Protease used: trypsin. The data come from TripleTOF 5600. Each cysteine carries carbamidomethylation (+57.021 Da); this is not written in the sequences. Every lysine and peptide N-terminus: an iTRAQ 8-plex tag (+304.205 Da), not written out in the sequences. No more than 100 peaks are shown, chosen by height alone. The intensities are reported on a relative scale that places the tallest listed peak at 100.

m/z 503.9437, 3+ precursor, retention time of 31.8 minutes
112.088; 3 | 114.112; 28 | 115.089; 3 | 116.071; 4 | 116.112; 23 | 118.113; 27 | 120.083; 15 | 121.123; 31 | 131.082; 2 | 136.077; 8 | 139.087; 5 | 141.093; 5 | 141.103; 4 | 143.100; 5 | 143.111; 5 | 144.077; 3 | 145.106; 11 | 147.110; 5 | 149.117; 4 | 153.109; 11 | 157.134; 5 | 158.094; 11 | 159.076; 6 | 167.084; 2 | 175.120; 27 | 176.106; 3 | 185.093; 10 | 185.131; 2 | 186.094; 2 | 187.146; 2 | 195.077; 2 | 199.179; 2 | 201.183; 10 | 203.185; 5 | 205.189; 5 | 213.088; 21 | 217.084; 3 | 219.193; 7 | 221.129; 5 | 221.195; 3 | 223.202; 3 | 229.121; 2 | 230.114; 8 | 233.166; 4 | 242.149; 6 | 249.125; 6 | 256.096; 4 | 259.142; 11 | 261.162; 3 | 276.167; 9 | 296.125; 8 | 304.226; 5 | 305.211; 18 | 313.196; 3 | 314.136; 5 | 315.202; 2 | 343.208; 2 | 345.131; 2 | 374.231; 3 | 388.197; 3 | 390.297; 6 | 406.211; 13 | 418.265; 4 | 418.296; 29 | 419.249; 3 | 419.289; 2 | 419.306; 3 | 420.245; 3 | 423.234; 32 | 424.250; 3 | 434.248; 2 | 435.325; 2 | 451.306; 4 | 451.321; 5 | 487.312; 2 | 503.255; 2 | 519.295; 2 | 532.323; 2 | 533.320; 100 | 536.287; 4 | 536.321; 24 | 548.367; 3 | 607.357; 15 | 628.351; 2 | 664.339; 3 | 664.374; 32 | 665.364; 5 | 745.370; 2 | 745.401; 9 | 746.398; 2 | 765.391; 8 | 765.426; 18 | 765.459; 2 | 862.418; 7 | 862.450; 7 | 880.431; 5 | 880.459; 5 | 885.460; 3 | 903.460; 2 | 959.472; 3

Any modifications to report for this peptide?
No, there is none to report.

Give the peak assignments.
112.09 (imm. R-NH3); 114.11 (tag reporter); 116.11 (tag reporter); 118.11 (tag reporter); 131.08 (TG-CO internal); 158.09 (y1-NH3); 159.08 (TG internal); 175.12 (y1); 185.09 (DP-CO internal); 186.09 (DP-CO internal isotope); 213.09 (DP internal); 221.13 (FT-CO internal); 230.11 (TGA internal); 242.15 (GAI internal); 249.13 (FT internal); 259.14 (y2-NH3); 276.17 (y2); 296.13 (PDT-H2O internal); 305.21 (whole tag); 314.14 (PDT internal); 390.30 (a1); 406.21 (y3-NH3); 418.30 (b1); 423.23 (y3); 519.30 (y4-NH3); 533.32 (b2); 536.32 (y4); 607.36 (y5); 664.37 (y6); 745.40 (b4); 746.40 (b4 isotope); 765.43 (y7); 862.45 (y8-H2O); 880.46 (y8); 885.46 (b6-H2O); 903.46 (b6)

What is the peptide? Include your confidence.
IDPDTGAIFTR (firm, 99%)

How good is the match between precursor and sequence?
Using the theoretical m/z of 503.9453, one obtains an error of -3.2 ppm.

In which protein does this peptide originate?
Cadherin-1 (CDH1, A0ABI7W4I5), residues 512 to 522.

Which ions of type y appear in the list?
y1, y2, y3, y4, y5, y6, y7 and y8.